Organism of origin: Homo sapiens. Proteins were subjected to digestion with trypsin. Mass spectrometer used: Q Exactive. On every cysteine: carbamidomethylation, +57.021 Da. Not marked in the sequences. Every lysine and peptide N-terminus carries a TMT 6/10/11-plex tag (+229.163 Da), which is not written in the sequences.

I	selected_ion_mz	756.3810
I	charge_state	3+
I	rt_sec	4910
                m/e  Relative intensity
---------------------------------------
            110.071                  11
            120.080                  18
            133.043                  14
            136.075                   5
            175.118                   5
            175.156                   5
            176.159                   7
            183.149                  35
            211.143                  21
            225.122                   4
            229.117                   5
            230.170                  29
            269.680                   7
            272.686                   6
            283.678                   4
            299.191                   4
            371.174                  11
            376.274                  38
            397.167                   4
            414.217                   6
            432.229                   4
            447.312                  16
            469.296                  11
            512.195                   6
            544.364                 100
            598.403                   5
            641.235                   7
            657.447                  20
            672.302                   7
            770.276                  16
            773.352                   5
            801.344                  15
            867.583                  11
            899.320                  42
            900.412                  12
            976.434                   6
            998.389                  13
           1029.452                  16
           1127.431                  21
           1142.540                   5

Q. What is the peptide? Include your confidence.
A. S(ph)DEEEVELCPILPAK [0.99]

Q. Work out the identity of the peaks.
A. 376.274 is y1, 447.312 is y2, 544.364 is y3, 272.686 is y3++, 657.447 is y4, 867.583 is y6, 397.167 is b1, 512.195 is b2, 641.235 is b3, 770.276 is b4, 899.320 is b5, 998.389 is b6, 1127.431 is b7, 414.217 is b2-H3PO4, 672.302 is b4-H3PO4, 801.344 is b5-H3PO4, 900.412 is b6-H3PO4, 1029.452 is b7-H3PO4, 1142.540 is b8-H3PO4, 183.149 is int(PI-CO), 211.143 is int(PI), 229.117 is int(EV), 371.174 is int(LCP), 133.043 is imm C(cam), 230.170 is tag ion

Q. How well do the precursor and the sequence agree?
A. From the calculated m/z, 756.3809, an error of +0.1 ppm follows.

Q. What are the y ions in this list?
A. y1, y2, y3, y4 and y6.

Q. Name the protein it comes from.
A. Nucleoplasmin-3 (NPM3, O75607), residues 158 to 172.